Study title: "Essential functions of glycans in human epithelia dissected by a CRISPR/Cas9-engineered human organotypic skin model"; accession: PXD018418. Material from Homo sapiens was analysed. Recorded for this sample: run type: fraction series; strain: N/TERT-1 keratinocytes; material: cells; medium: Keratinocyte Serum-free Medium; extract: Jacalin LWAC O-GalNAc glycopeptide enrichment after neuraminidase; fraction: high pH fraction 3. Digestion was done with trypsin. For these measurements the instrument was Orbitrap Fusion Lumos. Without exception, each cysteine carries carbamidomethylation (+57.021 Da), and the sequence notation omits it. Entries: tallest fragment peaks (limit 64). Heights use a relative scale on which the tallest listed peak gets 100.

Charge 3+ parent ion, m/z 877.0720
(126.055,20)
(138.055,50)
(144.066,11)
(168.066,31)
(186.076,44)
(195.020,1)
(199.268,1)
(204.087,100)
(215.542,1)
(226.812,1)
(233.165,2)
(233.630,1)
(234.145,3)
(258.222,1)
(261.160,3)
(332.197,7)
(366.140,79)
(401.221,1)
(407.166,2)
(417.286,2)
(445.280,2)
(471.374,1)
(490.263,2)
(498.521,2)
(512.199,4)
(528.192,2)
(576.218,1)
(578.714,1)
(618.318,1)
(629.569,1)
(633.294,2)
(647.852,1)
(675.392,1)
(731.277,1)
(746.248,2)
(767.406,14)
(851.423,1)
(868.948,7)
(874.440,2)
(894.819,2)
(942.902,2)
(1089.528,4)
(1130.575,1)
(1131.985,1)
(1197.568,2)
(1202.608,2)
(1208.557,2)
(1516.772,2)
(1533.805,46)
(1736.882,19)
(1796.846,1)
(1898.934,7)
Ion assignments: 234.145 [y2 +SK], 490.263 [y4 +QQ], 618.318 [y5 +Q], 874.440 [y7 +QQ], 1089.528 [y9 +SQ], 1202.608 [y10 +I], 261.160 [b2 +IF], 332.197 [b3 +A], 445.280 [b4 +I], 233.165 [a2], 417.286 [a4], 138.055 [ox HexNAc fragment], 144.066 [ox HexNAc fragment], 168.066 [ox HexNAc-2H2O], 186.076 [ox HexNAc-H2O], 204.087 [ox HexNAc], 366.140 [ox HexHexNAc], 528.192 [ox Hex2HexNAc], 767.406 [Y0^2], 868.948 [Y1^2], 1533.805 [Y0], 1736.882 [Y1]
Leading candidate: IFAISQQQQQQSK and O-linked sugar of composition HexNAc3Hex3 (+1095.397 Da), position not fixed by the fragments
Assignment confidence: fairly high
Neutral mass: 2628.194 Da